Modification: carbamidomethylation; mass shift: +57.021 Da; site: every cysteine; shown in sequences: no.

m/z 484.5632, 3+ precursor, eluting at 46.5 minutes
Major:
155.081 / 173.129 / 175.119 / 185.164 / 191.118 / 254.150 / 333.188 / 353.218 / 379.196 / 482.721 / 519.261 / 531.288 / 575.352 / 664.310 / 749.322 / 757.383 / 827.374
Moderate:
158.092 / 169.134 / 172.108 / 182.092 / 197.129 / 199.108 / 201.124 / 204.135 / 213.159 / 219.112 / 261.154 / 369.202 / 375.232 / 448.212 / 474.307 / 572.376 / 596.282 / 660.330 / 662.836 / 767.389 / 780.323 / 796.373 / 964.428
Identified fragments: 175.119 is y(1); 827.374 is y(6); 254.150 is int PGV; 664.310 is y(5); 482.721 is y(7)²⁺; 158.092 is y(1)-NH3; 596.282 is y(10)²⁺; 964.428 is y(7)
Assignment: YPGVAHYMEQTR [90%]
Mods: none | Monoisotopic mass: 1450.6663 Da | Error: +1.0 ppm | Protein: DNA polymerase I (polA, Q1LK25) | Residues: 801-812 | Protein's organism: Cupriavidus metallidurans

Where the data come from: Species of origin: Cupriavidus metallidurans CH34. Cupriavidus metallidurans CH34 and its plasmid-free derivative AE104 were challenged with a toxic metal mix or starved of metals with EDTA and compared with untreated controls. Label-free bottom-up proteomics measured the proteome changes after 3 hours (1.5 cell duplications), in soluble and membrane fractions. Experimental condition: medium: Tris-buffered mineral salt medium with sodium gluconate. The enzyme used for digestion was trypsin. Precursors were fragmented using HCD; instrument: Orbitrap Exploris 480.